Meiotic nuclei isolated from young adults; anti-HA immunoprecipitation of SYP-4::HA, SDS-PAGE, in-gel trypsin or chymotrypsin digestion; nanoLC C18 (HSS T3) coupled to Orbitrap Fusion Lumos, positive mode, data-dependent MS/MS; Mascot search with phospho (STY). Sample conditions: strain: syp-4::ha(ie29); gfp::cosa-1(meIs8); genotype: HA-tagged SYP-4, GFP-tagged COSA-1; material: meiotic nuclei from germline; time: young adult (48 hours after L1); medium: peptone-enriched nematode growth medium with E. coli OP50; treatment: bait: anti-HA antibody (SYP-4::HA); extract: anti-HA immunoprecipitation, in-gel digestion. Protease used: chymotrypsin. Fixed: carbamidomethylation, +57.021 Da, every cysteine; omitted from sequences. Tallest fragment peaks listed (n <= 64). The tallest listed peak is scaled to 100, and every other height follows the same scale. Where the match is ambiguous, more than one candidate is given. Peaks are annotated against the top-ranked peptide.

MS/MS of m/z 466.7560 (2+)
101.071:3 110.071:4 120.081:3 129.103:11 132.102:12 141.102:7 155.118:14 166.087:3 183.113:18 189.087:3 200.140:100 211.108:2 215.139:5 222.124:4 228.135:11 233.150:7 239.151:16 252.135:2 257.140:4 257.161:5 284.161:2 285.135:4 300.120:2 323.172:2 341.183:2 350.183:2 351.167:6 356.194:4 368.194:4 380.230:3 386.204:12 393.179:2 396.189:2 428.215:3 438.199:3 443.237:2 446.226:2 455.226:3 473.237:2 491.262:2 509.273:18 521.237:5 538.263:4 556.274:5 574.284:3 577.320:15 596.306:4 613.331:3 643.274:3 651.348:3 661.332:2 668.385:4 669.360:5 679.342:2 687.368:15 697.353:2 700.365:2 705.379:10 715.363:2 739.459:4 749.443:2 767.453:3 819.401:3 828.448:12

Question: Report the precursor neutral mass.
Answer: 931.497 Da, the result of (m/z minus 1.00728) times 2.

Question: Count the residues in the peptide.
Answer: It contains 8 residues.

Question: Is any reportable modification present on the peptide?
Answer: Negative.

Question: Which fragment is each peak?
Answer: y1 +L (132.102); y2 +T (233.150); y5 +KES (577.320); y6 +Q (705.379); b2 +NI (228.135); b3 +Q (356.194); b5 +KE (613.331); b6 +S (700.365); y2-H2O (215.139); y6-H2O (687.368); b2-NH3 (211.108); b5-NH3 (596.306); a2 (200.140); ST internal (189.087); QK internal (257.161); QKE-H2O internal (368.194); QKE internal (386.204); KEST internal (446.226); QKES internal (473.237); imm Q (101.071)

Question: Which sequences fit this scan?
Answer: NIQKESTL, 99%

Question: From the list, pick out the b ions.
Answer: b2, b3, b5 and b6.

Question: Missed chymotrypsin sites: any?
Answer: It has none.

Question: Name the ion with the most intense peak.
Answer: It is a2 at m/z 200.140: the first 2 residues (NI), charge 1+, minus CO.